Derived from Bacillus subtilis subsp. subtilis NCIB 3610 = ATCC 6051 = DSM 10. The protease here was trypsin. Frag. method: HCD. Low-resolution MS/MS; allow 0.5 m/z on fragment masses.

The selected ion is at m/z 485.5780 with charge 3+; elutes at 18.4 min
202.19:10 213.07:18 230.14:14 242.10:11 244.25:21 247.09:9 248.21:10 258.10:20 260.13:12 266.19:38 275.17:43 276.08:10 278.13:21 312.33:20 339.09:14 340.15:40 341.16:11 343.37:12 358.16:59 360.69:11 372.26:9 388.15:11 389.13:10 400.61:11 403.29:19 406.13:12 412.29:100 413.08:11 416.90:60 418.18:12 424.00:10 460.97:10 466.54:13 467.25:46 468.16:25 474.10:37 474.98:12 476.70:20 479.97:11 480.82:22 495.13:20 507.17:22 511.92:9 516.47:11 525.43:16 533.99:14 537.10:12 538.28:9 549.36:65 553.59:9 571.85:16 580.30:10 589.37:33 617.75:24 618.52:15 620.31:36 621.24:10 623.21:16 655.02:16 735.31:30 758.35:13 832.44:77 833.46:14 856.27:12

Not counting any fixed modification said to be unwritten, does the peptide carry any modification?
Negative.

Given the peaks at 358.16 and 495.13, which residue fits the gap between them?
For a gap of 136.97, the match is histidine (H), with residue mass 137.06.

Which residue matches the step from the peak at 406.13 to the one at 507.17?
The gap comes to 101.04. The residue that fits is threonine (T), residue mass 101.05.

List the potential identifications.
GYHHKPDLTQMK 99%

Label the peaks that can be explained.
278.13 → y2
406.13 → y3
507.17 → y4
620.31 → y5
735.31 → y6
832.44 → y7
416.90 → y7^2
480.82 → y8^2
549.36 → y9^2
617.75 → y10^2
412.29 → y10^3
358.16 → b3
495.13 → b4
248.21 → b4^2
623.21 → b5
312.33 → b5^2
360.69 → b6^2
418.18 → b7^2
525.43 → b9^2
589.37 → b10^2
655.02 → b11^2
260.13 → y2-18
388.15 → y3-18
340.15 → b3-18
621.24 → y5 isotope
833.46 → y7 isotope

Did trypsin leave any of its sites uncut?
It has none.

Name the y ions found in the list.
y2, y3, y4, y5, y6, y7, y8, y9 and y10.